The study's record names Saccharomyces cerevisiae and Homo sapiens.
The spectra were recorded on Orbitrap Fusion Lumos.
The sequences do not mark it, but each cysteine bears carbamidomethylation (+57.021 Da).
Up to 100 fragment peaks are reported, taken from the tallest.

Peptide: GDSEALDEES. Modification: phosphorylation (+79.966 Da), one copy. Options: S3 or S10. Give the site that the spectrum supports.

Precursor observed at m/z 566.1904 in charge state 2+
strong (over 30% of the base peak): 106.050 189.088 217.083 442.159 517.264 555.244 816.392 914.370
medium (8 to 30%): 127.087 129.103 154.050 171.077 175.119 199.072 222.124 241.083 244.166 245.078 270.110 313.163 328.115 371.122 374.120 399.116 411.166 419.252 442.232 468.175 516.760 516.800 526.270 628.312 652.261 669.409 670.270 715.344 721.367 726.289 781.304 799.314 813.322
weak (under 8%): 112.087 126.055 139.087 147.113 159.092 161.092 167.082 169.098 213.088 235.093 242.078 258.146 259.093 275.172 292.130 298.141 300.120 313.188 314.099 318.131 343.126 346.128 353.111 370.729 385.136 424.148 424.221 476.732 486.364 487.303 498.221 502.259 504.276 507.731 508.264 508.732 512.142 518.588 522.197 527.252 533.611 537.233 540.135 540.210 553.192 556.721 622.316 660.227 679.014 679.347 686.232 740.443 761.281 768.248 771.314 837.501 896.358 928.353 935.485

Checked against y1 at 106.050, y2 at 235.093 and b5 at 540.135: S3 fits, no fit for S10. The site is S3: GDS(ph)EALDEES.

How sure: 99%
Assigned peaks:
106.050	y1
217.083	y2-H2O
235.093	y2
242.078	b3-H3PO4
346.128	y3-H2O
371.122	b4-H3PO4
374.120	internal DEE
442.159	b5-H3PO4
512.142	a5
540.135	b5
555.244	b6-H3PO4
670.270	b7-H3PO4
768.248	b7
799.314	b8-H3PO4
928.353	b9-H3PO4